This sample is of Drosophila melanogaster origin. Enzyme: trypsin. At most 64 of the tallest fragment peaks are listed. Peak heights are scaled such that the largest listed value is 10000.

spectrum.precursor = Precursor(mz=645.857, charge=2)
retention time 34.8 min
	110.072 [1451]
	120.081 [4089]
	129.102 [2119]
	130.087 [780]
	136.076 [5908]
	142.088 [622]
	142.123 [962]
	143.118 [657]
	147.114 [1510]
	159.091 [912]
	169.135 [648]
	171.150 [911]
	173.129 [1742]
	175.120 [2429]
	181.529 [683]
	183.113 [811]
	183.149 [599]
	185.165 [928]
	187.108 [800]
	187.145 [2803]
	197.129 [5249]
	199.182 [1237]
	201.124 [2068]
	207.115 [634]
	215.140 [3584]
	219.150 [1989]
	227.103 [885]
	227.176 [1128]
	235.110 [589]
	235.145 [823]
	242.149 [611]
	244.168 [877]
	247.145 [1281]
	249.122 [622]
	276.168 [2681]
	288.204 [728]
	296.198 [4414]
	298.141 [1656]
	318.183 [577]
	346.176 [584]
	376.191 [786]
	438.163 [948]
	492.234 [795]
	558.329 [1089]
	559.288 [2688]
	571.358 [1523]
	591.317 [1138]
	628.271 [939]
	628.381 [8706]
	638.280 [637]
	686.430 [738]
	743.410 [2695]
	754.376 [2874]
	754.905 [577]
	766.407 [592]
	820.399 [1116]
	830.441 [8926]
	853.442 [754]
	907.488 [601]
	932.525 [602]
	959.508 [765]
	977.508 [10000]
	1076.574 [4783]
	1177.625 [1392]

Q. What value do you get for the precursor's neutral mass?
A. 1289.699 Da, where the mass equals 2 times (m/z − 1.00728).

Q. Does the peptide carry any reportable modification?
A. No, none.

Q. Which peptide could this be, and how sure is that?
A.
1. ITVFSDGPSVIR - 99%

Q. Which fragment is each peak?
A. 977.51 y9, 830.44 y8, 628.38 y6, 197.13 b2-H2O, 1076.57 y10, 296.20 b3-H2O, 120.08 F immonium, 215.14 b2, 187.15 a2, 743.41 y7, 175.12 y1, 201.12 TV internal, 219.15 VF-CO internal, 173.13 TV-CO internal, 571.36 y5, 1177.63 y11, 247.15 VF internal, 183.11 TV-H2O internal, 187.11 SV internal, 288.20 y2, 207.12 FS-CO internal, 235.11 FS internal

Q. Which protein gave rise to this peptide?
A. CTP synthase (Ctps, Q9VUL1), residues 454 to 465.

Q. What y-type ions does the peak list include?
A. y1, y2, y5, y6, y7, y8, y9, y10 and y11.